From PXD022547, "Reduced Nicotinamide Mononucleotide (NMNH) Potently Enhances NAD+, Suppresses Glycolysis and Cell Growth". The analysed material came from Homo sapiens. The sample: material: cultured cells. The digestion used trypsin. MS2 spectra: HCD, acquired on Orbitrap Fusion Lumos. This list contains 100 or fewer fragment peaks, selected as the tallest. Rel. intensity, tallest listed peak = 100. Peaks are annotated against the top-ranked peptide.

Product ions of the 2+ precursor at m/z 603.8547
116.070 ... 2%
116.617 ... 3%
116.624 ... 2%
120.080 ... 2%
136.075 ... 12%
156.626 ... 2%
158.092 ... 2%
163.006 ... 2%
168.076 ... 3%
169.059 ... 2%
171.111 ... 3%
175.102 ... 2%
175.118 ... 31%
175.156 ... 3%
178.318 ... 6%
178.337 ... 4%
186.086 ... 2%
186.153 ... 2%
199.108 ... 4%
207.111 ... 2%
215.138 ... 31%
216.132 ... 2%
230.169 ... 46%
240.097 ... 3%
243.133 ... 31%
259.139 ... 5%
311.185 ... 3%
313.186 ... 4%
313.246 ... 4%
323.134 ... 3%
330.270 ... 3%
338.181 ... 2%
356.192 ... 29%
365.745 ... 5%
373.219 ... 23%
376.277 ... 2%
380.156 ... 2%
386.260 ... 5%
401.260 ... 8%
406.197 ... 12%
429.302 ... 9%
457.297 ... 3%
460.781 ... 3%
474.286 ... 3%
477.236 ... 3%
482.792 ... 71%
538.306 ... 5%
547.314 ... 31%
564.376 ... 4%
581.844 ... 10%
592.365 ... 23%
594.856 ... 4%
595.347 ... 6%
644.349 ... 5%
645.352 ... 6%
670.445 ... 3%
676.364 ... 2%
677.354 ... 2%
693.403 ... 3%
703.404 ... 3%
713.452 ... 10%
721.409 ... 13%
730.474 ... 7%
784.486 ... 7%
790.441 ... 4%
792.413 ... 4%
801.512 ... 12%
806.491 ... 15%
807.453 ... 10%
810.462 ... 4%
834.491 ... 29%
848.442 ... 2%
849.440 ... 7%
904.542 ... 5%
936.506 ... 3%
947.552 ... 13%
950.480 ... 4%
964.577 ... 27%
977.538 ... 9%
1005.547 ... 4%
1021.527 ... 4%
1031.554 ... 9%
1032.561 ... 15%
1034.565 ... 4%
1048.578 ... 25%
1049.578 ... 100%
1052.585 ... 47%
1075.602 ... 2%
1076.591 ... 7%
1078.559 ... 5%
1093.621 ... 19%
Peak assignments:
136.075 → imm Y
158.092 → y1-NH3
171.111 → int. PT-CO
175.118 → y1
199.108 → int. PT
215.138 → a2
230.169 → intact tag
243.133 → b2
259.139 → y2-NH3
356.192 → y3-NH3
365.745 → y4++
373.219 → y3
401.260 → y5++
406.197 → b3
429.302 → int. AK[TMT6plex]
477.236 → b4
482.792 → y6++
538.306 → y7-H2O++
547.314 → y7++
592.365 → int. YAK[TMT6plex]
594.856 → parent-H2O++
595.347 → parent-NH3++
713.452 → y4-NH3
721.409 → int. EYAK[TMT6plex]
730.474 → y4
784.486 → y5-NH3
801.512 → y5
806.491 → a5
834.491 → b5
947.552 → y6-NH3
964.577 → y6
1075.602 → y7-H2O
1076.591 → y7-NH3
1093.621 → y7
Match: IEYAK[TMT6plex]PTR
Match probability: 0.99
Next best: n/a
Modifications: a TMT 6/10/11-plex tag on K5
Formula: C52[13C]4H92N13[15N]O15
Theoretical neutral mass: 1205.6971 Da
Precursor mass error: -1.9 ppm
Matched intensity: 59%
Backbone bonds with an ion: 6 of 7
Protein match: Heterogeneous nuclear ribonucleoprotein L (HNRNPL, P14866)
Position in protein: 265-272
Stretches of unproven order: P6-T7